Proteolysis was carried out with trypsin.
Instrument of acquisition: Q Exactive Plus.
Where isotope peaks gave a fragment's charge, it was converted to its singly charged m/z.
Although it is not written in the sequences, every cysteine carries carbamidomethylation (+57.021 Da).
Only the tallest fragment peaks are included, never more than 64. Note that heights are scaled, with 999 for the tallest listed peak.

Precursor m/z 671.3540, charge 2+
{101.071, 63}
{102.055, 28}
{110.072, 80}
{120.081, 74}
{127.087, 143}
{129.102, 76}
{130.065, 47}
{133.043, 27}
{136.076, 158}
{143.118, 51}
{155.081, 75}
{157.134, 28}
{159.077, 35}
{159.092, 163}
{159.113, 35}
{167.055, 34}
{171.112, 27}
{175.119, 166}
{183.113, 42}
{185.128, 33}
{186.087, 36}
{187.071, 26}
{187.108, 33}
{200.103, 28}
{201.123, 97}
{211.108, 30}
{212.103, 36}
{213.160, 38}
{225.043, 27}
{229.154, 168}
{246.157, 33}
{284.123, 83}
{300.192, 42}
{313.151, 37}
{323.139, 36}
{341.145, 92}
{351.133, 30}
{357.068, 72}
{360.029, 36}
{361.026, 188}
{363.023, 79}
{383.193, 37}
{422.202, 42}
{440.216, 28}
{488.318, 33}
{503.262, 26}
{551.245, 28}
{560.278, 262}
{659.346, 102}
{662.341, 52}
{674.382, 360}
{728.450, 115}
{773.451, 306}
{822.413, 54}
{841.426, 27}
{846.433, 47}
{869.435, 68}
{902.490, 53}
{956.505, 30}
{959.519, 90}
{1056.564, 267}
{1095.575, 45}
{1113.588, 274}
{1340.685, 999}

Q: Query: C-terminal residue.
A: R (arginine).

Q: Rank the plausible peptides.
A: EVGPGEVGELTVR - 0.99

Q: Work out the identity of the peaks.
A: y1 at 175.119, y4 at 488.318, y6 at 674.382, y7 at 773.451, y8 at 902.490, y9 at 959.519, y10 at 1056.564, y11 at 1113.588, b4 at 383.193, b5 at 440.216, y11-H2O at 1095.575, b2-H2O at 211.108, b5-H2O at 422.202, b6-H2O at 551.245, a1 at 102.055, a2 at 201.123, parent-H2O^2+ at 662.341, GPG internal at 212.103, PGE internal at 284.123, GPGE internal at 341.145

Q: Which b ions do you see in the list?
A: b4 and b5.

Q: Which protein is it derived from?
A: Pyochelin synthase PchD (pchD, Q9HWG3), residues 382 to 394.